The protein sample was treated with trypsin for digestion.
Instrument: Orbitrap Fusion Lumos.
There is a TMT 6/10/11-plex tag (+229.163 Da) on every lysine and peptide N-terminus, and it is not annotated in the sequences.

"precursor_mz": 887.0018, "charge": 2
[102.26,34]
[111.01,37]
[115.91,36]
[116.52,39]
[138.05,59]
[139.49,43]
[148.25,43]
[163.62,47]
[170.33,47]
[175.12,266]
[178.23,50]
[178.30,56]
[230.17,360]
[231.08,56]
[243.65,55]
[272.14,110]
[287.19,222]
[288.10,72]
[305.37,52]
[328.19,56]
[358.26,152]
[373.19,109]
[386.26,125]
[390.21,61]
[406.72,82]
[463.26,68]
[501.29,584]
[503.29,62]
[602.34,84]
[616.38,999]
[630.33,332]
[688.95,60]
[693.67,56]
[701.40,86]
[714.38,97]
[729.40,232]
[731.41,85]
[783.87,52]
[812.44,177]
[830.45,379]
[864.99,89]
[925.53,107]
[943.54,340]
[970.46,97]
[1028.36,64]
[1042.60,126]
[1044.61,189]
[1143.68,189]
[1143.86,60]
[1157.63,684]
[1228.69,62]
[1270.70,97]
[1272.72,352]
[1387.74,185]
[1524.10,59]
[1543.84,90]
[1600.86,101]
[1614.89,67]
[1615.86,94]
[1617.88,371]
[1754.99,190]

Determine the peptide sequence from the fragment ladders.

Precursor record: m/z 887.0018 | charge 2+ | neutral mass 1771.989 Da.

y fragments, read from the C-terminus, starting with one water and one proton (19.018):
y1 175.12: +156.10 = R
y3 390.21: +215.09 = tentatively N + T, or Q + S, order unknown
y4 503.29: +113.08 = L/I
y5 616.38: +113.09 = L/I
y6 731.41: +115.03 = a mass that would fit D
y(n) 1044.61: +313.20 = an unresolved gap
y(n) 1143.68: +99.07 = V
y(n) 1272.72: +129.04 = E
y(n) 1387.74: +115.02 = D
What is left from the last y ion to MH+: 385.26 = tentatively R, or G + V, after taking off the terminal +229.16, order unknown

b fragments, read from the N-terminus, starting with one proton (1.007):
b1 287.19: +286.18 = G with the terminal +229.16
b2 386.26: +99.07 = V
b3 501.29: +115.03 = D
b4 630.33: +129.04 = E
b5 729.40: +99.07 = V
b6 830.45: +101.05 = T
b7 943.54: +113.09 = L/I
b8 1042.60: +99.06 = V
b9 1157.63: +115.03 = a mass that would fit D
b10 1270.70: +113.07 = L/I

Together the steps give GVDEVTLV[115.03]LL[215.09]R, with each open stretch written as its mass. Any L could be I.

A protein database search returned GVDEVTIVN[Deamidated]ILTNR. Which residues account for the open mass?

N[Deamidated] weighs 115.027, for the gap of 115.03.
TN weighs 215.091, for the gap of 215.09.
Its calculated mass is 1771.988 Da, and the precursor gives 1771.989.

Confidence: 0.99
Peak assignments: 616.38 -> y5 | 1157.63 -> b9 | 501.29 -> b3 | 830.45 -> b6 | 230.17 -> tag ion | 1272.72 -> y11 | 943.54 -> b7 | 630.33 -> b4 | 175.12 -> y1 | 729.40 -> b5 | 287.19 -> b1 | 1143.68 -> y10 | 1044.61 -> y9 | 1387.74 -> y12 | 812.44 -> b6-18 | 358.26 -> a2 | 1042.60 -> b8 | 386.26 -> b2 | 272.14 -> y2-17 | 373.19 -> y3-17 | 925.53 -> b7-18 | 714.38 -> y6-17 | 1270.70 -> b10 | 701.40 -> a5 | 731.41 -> y6 | 602.34 -> a4 | 503.29 -> y4 | 390.21 -> y3 | 328.19 -> internal-IVN[Deamidated]